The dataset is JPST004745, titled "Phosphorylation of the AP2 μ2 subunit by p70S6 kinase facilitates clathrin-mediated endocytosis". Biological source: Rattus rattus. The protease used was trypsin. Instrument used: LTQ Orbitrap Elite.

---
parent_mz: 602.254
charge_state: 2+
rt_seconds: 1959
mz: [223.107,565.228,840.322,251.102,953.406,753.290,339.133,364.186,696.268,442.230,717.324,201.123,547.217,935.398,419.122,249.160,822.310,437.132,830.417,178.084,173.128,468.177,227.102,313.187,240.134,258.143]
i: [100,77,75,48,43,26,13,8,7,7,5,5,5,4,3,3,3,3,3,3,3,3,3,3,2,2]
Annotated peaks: none
Candidates: none found